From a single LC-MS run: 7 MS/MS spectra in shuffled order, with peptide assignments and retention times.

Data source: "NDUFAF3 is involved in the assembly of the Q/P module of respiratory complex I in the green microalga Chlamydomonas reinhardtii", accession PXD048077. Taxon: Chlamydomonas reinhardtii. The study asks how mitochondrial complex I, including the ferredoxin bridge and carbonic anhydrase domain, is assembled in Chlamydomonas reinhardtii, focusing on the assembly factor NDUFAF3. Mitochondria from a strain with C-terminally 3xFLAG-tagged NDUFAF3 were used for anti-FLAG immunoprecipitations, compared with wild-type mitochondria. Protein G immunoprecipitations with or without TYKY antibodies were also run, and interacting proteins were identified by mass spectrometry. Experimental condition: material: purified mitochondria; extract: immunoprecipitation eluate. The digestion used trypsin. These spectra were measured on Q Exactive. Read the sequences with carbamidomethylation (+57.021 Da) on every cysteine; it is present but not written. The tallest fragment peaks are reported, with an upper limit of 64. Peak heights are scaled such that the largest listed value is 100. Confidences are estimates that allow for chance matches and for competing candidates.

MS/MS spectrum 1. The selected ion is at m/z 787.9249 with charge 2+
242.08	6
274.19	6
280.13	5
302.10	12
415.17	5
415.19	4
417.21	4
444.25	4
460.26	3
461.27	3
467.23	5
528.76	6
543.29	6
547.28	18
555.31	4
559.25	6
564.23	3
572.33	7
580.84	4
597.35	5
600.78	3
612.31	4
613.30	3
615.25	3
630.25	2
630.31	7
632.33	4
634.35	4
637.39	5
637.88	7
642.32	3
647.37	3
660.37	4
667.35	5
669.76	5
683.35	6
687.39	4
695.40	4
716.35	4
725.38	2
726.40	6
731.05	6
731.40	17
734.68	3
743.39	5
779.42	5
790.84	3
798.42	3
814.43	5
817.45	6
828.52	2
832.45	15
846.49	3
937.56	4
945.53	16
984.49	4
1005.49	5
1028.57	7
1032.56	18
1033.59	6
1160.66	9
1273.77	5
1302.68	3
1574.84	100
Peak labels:
274.19 y2
302.10 b3
444.25 internal-DLKS
543.29 b5
547.28 y5
572.33 y11-NH3++
580.84 y11++
612.31 b6-H2O
630.31 b6
637.39 y12++
642.32 b13-H2O++
660.37 y6
725.38 b7-H2O
731.40 y7
743.39 b7
779.42 parent-NH3++
814.43 y8-H2O
832.45 y8
945.53 y9
1028.57 b10
1032.56 y10
1160.66 y11
1273.77 y12
1574.84 parent
Match: DADLKSLTAISADVR
P(correct): 99%
Competing matches: none found
Eluted at 35.5 min

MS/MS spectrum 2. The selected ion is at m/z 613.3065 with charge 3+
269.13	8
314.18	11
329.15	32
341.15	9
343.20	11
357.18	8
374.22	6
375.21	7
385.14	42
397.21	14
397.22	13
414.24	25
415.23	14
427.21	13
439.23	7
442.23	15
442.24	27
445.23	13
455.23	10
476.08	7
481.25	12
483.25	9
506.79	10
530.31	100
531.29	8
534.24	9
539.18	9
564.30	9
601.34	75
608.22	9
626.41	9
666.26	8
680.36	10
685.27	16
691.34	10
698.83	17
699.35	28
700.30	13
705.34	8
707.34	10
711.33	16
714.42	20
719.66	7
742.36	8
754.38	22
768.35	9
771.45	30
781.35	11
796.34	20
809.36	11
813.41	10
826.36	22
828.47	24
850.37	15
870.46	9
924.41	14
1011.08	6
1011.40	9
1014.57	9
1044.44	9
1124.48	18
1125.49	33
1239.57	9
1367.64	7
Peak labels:
329.15 b4
357.18 y3-NH3
374.22 y3
385.14 internal-PDGD
397.21 internal-ADLP
414.24 a5
442.23 b5
506.79 y11++
530.31 y5
564.30 y12++
601.34 y6
698.83 y15++
711.33 b8
714.42 y7
771.45 y8
826.36 b9
828.47 y9
1124.48 b13
Match: AAADLPDGDPSGGLAGVAQR
P(correct): 99%
Competing matches: none found
Eluted at 28.6 min

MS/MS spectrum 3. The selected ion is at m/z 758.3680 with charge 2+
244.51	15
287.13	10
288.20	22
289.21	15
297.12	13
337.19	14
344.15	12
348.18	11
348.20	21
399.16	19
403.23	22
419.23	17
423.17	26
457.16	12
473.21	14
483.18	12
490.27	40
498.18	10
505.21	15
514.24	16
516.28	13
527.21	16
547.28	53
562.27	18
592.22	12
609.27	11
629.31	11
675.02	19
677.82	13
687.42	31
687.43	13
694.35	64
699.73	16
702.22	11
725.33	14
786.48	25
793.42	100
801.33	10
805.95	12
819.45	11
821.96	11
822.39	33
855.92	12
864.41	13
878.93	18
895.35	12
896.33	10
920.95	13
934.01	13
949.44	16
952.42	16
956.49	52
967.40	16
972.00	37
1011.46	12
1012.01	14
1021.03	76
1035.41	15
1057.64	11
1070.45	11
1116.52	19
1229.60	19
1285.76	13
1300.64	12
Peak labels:
287.13 b3
348.18 y4
419.23 y5
423.17 internal-CYV
490.27 y6
547.28 y7
694.35 y8
793.42 y9
822.39 b7
952.42 b8-NH3
956.49 y10
1116.52 y11
1229.60 y12
1300.64 y13
Match: NTALCYVFGAAGSGK
P(correct): 99%
Competing matches: none found
Eluted at 37.5 min

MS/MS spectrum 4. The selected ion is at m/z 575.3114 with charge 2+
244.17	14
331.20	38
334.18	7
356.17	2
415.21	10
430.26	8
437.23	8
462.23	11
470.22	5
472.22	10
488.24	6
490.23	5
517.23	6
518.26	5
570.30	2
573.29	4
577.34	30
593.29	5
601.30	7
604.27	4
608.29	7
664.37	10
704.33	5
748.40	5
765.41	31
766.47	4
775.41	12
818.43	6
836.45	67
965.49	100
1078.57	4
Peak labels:
244.17 y2
331.20 y3
334.18 internal-SFV
430.26 y4
573.29 b6
577.34 y5
664.37 y6
748.40 y7-NH3
765.41 y7
818.43 y8-H2O
836.45 y8
965.49 y9
1078.57 y10
Match: AIEATSFVSPK
P(correct): 99%
Competing matches: none found
Eluted at 26.9 min

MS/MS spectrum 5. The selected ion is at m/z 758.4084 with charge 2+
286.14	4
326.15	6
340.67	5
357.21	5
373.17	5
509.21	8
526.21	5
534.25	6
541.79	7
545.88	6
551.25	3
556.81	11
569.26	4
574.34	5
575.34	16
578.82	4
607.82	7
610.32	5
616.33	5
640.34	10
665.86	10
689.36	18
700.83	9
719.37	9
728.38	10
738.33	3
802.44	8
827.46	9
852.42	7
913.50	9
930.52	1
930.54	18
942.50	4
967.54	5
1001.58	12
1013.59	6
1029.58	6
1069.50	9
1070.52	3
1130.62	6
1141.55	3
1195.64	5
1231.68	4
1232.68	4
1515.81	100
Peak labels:
357.21 internal-KID
556.81 y10-H2O++
569.26 b6-NH3
607.82 y11-NH3++
616.33 y11++
665.86 y12++
689.36 y6
802.44 y7
827.46 b8
913.50 y8-NH3
930.54 y8
942.50 b9
1001.58 y9
1130.62 y10
1231.68 y11
1232.68 y11 isotope
1515.81 parent
Match: ANVTEAKIDNVSVR
P(correct): 99%
Competing matches: none found
Eluted at 19.5 min

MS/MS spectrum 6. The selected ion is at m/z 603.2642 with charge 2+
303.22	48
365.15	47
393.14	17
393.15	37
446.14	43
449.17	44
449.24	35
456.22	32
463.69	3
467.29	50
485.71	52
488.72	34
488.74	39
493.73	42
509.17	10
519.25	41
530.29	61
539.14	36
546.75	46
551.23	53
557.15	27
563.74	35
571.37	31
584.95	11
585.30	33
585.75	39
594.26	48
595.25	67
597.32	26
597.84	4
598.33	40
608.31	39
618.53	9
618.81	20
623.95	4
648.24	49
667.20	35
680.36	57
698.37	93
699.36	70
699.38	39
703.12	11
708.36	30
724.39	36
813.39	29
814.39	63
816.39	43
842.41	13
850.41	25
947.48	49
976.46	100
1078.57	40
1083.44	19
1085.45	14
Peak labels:
303.22 y2
365.15 a3
393.14 b3
449.24 y3-NH3
488.74 y7++
594.26 parent-H2O++
597.32 y4
680.36 y5-H2O
698.37 y5
813.39 y6
976.46 y7
Match: NDYDTMYKR
P(correct): 99%
Competing matches: none found
Eluted at 12.9 min

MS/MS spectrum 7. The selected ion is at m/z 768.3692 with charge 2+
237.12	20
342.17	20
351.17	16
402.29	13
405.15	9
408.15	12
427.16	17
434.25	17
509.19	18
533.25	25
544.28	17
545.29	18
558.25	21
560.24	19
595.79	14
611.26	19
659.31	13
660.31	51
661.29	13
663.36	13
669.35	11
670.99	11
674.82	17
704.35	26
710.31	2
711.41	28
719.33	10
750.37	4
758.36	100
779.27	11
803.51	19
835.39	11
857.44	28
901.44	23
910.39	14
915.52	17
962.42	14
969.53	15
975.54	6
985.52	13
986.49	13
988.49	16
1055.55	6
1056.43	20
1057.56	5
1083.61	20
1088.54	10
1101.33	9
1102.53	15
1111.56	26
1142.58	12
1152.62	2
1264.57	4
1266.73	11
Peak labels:
509.19 internal-TYDE
544.28 y4
659.31 y5
661.29 b6-H2O
758.36 y6
857.44 y7
986.49 y8
1264.57 y10
Match: GITYDEVVDAYYK
P(correct): 99%
Competing matches: none found
Eluted at 36.2 min